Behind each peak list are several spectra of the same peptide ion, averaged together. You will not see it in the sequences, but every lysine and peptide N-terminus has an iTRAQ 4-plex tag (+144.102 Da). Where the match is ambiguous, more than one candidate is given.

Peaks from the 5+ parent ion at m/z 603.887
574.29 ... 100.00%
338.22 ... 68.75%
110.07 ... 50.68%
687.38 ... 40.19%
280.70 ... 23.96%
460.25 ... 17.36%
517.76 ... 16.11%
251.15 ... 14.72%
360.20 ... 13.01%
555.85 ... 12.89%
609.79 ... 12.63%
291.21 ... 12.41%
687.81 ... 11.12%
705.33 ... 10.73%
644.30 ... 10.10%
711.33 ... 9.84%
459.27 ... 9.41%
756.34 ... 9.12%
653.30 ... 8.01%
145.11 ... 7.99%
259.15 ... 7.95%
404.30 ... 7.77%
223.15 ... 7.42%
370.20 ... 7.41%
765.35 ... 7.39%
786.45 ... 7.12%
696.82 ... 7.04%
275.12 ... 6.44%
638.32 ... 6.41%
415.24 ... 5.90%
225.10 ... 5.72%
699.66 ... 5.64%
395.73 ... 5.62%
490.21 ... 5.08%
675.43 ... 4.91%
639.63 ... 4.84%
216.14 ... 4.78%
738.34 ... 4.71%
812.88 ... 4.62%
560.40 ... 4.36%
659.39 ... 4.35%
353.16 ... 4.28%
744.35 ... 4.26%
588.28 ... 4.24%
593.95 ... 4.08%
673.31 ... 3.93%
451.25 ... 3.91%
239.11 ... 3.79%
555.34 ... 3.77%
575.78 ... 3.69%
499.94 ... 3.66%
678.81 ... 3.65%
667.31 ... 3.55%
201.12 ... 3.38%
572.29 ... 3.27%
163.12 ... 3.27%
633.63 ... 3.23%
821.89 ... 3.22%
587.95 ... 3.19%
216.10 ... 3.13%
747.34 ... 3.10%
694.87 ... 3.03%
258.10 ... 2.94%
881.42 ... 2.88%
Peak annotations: b4 (574.29), y4²⁺ (338.22), imm H (110.07), b5 (687.38), y3²⁺ (280.70), y6²⁺ (460.25), y7²⁺ (517.76), int(HL) (251.15), b2 (360.20), y9-H3PO4²⁺ (609.79), y1 (291.21), b3 (459.27), y10-H3PO4²⁺ (653.30), cleaved tag (145.11), b1 (259.15), y2 (404.30), int(HL-CO) (223.15), y12-H3PO4²⁺ (765.35), b6 (786.45), y11-H3PO4²⁺ (696.82), int(HH) (275.12), b10²⁺ (638.32), int(HS) (225.10), y5²⁺ (395.73), int(NTHH) (490.21), y4 (675.43), y3 (560.40), a5 (659.39), int(NTH) (353.16), y6-H2O²⁺ (451.25), int(TH) (239.11), int(TV) (201.12), y13-H3PO4²⁺ (821.89), int(NT) (216.10), b11²⁺ (694.87)
Best hit: NTVDLVNTHHLHSSS[+79.9663]DDEDDRLK
Confidence: medium
Alternative assignments: NTVDLVNTHHLHSS[+79.9663]SDDEDDRLK (very low); NTVDLVNTHHLHS[+79.9663]SSDDEDDRLK (very low)
Protein match: Serine/threonine-protein phosphatase 6 regulatory subunit 1 (Ppp6r1, Q7TSI3)
Protein positions: 517-539

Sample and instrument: The material is from Mus musculus. Fragmentation | HCD.